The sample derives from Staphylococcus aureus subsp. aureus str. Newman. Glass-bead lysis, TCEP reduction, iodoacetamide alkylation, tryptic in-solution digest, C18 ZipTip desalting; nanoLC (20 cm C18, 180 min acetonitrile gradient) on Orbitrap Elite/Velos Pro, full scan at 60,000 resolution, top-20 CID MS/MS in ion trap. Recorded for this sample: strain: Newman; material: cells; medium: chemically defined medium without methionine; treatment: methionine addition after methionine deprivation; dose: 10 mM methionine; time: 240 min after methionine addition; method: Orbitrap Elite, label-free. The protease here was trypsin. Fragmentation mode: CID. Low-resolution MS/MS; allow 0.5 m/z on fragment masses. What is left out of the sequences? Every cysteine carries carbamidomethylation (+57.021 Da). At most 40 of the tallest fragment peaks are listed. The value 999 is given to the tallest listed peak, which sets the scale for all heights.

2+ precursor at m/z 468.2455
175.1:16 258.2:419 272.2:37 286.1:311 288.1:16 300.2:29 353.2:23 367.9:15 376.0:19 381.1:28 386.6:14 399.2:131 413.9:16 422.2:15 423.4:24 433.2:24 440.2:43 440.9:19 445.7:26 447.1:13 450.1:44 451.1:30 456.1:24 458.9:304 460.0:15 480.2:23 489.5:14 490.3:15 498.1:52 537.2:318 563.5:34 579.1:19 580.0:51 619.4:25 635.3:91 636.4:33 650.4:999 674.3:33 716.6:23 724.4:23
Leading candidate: (+42.01)-ENLGYGLK
Estimated confidence: 0.95
PTMs: acetylation on the N-terminus; Molecular formula: C42H66N10O14; Error: +0.5 ppm; Bond coverage: 4 of 7; Protein: DUF3102 domain-containing protein (BN1321_330036, A0A0U1MQJ2); Precursor neutral mass: 934.476 Da; Residues whose order the peaks leave open: E1-N2, G6-K8
Peak annotations:
a2: 258.2
b2: 286.1
y3-NH3: 300.2
b3-H2O: 381.1
b3: 399.2
b4: 456.1
p-H2O++: 458.9
y4: 480.2
y5: 537.2
b5: 619.4
y6: 650.4